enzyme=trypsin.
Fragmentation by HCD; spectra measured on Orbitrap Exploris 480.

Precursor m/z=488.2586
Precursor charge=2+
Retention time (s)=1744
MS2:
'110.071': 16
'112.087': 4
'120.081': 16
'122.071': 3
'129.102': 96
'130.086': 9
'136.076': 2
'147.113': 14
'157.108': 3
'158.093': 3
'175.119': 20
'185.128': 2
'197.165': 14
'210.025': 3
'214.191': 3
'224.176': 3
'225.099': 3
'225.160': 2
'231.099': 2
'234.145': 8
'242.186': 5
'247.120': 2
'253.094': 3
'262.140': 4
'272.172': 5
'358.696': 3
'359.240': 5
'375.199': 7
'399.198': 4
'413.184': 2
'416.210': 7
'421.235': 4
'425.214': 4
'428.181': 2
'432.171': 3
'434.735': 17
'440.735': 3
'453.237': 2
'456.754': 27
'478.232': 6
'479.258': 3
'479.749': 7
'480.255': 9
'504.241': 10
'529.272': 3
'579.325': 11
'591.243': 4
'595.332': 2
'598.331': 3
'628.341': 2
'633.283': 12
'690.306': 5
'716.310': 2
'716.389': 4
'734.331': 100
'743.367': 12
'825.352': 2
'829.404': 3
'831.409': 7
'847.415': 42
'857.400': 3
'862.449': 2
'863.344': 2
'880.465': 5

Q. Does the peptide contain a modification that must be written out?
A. No, there is none to report.

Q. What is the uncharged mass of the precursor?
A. 974.503 Da, found by subtracting 1.00728 from the m/z and multiplying the difference by 2.

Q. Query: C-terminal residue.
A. Arginine, i.e. R.

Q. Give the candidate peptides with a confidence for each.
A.
1) KITEEAER - 0.99

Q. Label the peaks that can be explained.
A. y1 = 175.119; y3 = 375.199; y4 = 504.241; y5 = 633.283; y6 = 734.331; y7 = 847.415; b2 = 242.186; y1-H2O = 157.108; y1-NH3 = 158.093; y7-H2O = 829.404; b2-H2O = 224.176; b2-NH3 = 225.160; a2 = 214.191; precursor-H2O++ = 479.258; precursor-NH3++ = 479.749; R-NH3 immonium = 112.087